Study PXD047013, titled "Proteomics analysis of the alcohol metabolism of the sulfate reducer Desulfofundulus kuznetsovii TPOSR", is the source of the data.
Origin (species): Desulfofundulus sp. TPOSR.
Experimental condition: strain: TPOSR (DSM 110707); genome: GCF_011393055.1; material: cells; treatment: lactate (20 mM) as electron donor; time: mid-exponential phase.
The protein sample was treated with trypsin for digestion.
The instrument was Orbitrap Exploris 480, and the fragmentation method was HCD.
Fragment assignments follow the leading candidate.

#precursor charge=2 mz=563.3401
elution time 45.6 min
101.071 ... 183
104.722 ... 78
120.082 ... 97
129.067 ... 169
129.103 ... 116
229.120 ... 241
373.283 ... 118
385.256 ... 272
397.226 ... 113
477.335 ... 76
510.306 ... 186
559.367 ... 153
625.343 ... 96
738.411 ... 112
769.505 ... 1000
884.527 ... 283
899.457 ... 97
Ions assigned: 769.51 -> y6 | 884.53 -> y7 | 385.26 -> y6^2+ | 229.12 -> int. LD | 101.07 -> a2 | 129.07 -> b2 | 559.37 -> y4 | 373.28 -> y3 | 129.10 -> y1-H2O | 397.23 -> int. PLW
Matches:
1. GALDPLWLLK [very high]
Modified residues: none
Elemental formula: C55H88N12O13
Monoisotopic mass: 1124.6594 Da
Precursor error: +5.6 ppm
Specificity: one end was not made by the enzyme